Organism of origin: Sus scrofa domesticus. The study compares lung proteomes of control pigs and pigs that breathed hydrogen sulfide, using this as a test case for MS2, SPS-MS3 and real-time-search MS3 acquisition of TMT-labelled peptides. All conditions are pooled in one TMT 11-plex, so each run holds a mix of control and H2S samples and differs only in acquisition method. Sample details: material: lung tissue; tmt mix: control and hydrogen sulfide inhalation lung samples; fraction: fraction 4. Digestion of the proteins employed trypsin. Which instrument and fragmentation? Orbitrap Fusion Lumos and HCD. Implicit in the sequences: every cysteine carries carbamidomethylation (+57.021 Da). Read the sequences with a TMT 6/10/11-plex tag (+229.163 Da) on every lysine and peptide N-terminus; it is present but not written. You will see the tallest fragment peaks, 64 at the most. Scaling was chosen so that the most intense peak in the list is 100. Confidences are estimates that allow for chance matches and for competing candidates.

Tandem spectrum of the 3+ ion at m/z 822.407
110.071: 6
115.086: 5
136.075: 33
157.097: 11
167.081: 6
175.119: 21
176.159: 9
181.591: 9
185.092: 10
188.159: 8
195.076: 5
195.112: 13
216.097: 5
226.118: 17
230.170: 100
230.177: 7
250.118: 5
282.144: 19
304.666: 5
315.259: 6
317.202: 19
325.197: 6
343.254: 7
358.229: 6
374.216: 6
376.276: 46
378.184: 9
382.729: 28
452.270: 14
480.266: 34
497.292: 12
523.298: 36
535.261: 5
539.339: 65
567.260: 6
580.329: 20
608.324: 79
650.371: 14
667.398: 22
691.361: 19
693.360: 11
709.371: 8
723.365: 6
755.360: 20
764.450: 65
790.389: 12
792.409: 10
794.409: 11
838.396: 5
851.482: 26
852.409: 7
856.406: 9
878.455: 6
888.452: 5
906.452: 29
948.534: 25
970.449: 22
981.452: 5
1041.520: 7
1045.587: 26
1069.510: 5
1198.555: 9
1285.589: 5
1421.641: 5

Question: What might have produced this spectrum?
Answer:
1. SYQM(+15.99)TNYESAPPSPQYK	99%

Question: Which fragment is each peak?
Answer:
y1	376.276
y2	539.339
y3	667.398
y4	764.450
y4^2	382.729
y5	851.482
y6	948.534
y7	1045.587
y7^2	523.298
b1	317.202
b2	480.266
b3	608.324
b4	755.360
b5	856.406
b6	970.449
y3-17	650.371
y4-17^2	374.216
b4-64	691.361
b5-64	792.409
b5-18	838.396
b6-64	906.452
b7-64	1069.510
b8-64	1198.555
b9-64	1285.589
a2	452.270
a3	580.329
PS-28 internal	157.097
PS-18 internal	167.081
PS internal	185.092
PP internal	195.112
TN internal	216.097
PQ internal	226.118
PPS internal	282.144
imm. Y	136.075
intact tag	230.170

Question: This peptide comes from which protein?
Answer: Gamma-glutamylcyclotransferase (GGCT, A0A8D0ZGK5), residues 124 to 140.

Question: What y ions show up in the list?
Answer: y1, y2, y3, y4, y5, y6 and y7.

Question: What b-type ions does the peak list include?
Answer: b1, b2, b3, b4, b5 and b6.

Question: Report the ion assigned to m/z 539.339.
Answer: The ion y2 gives the peak at m/z 539.339; it corresponds to the last 2 residues (YK), charge 1+.